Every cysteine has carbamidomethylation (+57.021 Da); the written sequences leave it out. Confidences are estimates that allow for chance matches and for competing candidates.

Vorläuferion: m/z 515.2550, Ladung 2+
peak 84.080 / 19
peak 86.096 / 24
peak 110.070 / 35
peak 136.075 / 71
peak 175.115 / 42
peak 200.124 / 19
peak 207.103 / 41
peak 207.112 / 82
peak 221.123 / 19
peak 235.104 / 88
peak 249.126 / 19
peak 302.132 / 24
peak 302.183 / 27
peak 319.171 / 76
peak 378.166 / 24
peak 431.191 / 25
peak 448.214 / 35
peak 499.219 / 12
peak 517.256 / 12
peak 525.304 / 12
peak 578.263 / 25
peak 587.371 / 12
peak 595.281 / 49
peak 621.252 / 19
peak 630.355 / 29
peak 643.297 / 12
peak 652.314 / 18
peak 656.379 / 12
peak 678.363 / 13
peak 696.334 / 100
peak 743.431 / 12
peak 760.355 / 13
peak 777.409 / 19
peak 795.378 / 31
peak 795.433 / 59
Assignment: AYVTFESGR
How sure: confident, 99%
Modified residues: none; Explained intensity: 51%; Cleavages seen: 5 of 8; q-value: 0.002; Stretches of unproven order: A1-Y2, S7-R9
Ions assigned: 319.17 is y3, 448.21 is y4, 595.28 is y5, 696.33 is y6, 235.10 is b2, 431.19 is y4-NH3, 578.26 is y5-NH3, 207.11 is a2, 378.17 is internal-TFE, 136.08 is Imm-Y

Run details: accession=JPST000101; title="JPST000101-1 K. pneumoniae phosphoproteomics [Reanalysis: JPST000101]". Species sampled: Klebsiella pneumoniae. Phosphoproteomics of bacteria using a phosphopeptide enrichment protocol designed to identify over 1000 phosphopeptides from a single bacterial sample, used to define serine/threonine phosphorylation motifs. Experimental condition: extract: phosphopeptide enrichment. The proteins underwent trypsin digestion. The peptides were measured on TripleTOF 5600.